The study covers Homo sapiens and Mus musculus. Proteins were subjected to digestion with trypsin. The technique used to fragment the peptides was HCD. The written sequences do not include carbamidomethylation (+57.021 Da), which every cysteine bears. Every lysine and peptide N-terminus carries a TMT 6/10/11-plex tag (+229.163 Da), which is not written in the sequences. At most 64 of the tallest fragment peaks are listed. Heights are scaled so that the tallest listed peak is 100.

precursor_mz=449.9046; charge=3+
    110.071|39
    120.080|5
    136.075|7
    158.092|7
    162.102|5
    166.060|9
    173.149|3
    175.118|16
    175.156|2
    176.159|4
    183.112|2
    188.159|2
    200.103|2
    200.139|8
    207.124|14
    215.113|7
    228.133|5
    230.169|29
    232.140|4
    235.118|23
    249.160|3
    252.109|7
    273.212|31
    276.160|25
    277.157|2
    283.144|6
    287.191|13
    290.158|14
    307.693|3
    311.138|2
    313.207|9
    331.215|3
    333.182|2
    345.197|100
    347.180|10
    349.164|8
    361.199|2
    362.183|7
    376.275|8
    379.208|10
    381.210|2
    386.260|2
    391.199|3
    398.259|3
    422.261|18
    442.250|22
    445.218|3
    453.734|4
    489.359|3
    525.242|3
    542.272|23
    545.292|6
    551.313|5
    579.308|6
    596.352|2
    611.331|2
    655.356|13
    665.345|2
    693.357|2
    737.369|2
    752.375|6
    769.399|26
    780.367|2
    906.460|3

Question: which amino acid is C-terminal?
R (arginine).

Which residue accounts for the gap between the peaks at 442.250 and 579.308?
Difference 137.058, in line with histidine (H) (residue mass 137.059).

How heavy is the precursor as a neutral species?
1346.692 Da, found by subtracting 1.00728 from the m/z and multiplying the difference by 3.

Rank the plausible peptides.
- DPHNIYFGR (confidence 99%)

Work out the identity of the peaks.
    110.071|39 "H immonium"
    120.080|5 "F immonium"
    136.075|7 "Y immonium"
    158.092|7 "y1-NH3"
    162.102|5 "unassigned"
    166.060|9 "unassigned"
    173.149|3 "unassigned"
    175.118|16 "y1"
    175.156|2 "unassigned"
    176.159|4 "unassigned"
    183.112|2 "unassigned"
    188.159|2 "unassigned"
    200.103|2 "unassigned"
    200.139|8 "internal NI-CO"
    207.124|14 "internal PH-CO"
    215.113|7 "y2-NH3"
    228.133|5 "internal NI"
    230.169|29 "tag ion"
    232.140|4 "y2"
    235.118|23 "internal PH"
    249.160|3 "internal IY-CO"
    252.109|7 "internal HN"
    273.212|31 "unassigned"
    276.160|25 "unassigned"
    277.157|2 "internal IY"
    283.144|6 "internal YF-CO"
    287.191|13 "unassigned"
    290.158|14 "b3²⁺"
    307.693|3 "unassigned"
    311.138|2 "internal YF"
    313.207|9 "unassigned"
    331.215|3 "unassigned"
    333.182|2 "unassigned"
    345.197|100 "b1"
    347.180|10 "b4²⁺"
    349.164|8 "internal PHN"
    361.199|2 "y3-H2O"
    362.183|7 "y3-NH3"
    376.275|8 "unassigned"
    379.208|10 "y3"
    381.210|2 "unassigned"
    386.260|2 "unassigned"
    391.199|3 "internal NIY"
    398.259|3 "unassigned"
    422.261|18 "unassigned"
    442.250|22 "b2"
    445.218|3 "y7-NH3²⁺"
    453.734|4 "y7²⁺"
    489.359|3 "unassigned"
    525.242|3 "y4-NH3"
    542.272|23 "y4"
    545.292|6 "unassigned"
    551.313|5 "a3"
    579.308|6 "b3"
    596.352|2 "unassigned"
    611.331|2 "unassigned"
    655.356|13 "y5"
    665.345|2 "unassigned"
    693.357|2 "b4"
    737.369|2 "unassigned"
    752.375|6 "y6-NH3"
    769.399|26 "y6"
    780.367|2 "unassigned"
    906.460|3 "y7"

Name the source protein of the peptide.
tRNA (guanine(10)-N(2))-methyltransferase TRMT11 (Trmt11, Q9CWH5, Mus musculus), residues 165 to 173.

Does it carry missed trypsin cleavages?
No missed sites.

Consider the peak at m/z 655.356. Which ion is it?
Peak at m/z 655.356, assigned y5: the last 5 residues (IYFGR), charge 1+.

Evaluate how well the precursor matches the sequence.
The calculated value is m/z 449.9051, and the resulting error is -1.1 ppm.